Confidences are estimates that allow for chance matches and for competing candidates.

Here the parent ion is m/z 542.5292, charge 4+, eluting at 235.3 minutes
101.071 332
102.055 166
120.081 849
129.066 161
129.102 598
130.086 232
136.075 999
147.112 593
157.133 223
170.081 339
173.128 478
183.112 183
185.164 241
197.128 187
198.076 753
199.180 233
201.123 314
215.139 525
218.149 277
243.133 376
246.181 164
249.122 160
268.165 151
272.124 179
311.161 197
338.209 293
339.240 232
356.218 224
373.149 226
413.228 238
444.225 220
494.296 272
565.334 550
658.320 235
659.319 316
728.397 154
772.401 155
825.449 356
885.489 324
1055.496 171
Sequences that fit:
1) EILVGDVGQTVDDPYATFVK at M+1 (very likely)
Modifications: none | Monoisotopic mass: 2165.0892 Da | Matched intensity: 67% | Source protein: Cofilin-1 (CFL1, P23528) | Precursor neutral mass: 2166.088 Da (M+1 peak)
Marked peaks:
m/z 101.071: immonium Q
m/z 102.055: a1+
m/z 120.081: immonium F
m/z 129.102: y1-H2O+
m/z 130.086: y1-NH3+
m/z 136.075: immonium Y
m/z 147.112: y1+
m/z 173.128: int. TV-CO
m/z 183.112: int. TV-H2O
m/z 197.128: y3++
m/z 201.123: int. TV
m/z 215.139: a2+
m/z 243.133: b2+
m/z 246.181: y2+
m/z 249.122: int. TF
m/z 272.124: int. VGD
m/z 338.209: b3-H2O+
m/z 356.218: b3+
m/z 413.228: y7++
m/z 494.296: y4+
m/z 565.334: y5+
m/z 728.397: y6+
m/z 825.449: y7+
m/z 1055.496: y9+

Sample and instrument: The material is from Homo sapiens. The sample: material: cell line; strain: PEO4. Peptides were produced with trypsin as the protease. The fragments were produced by HCD.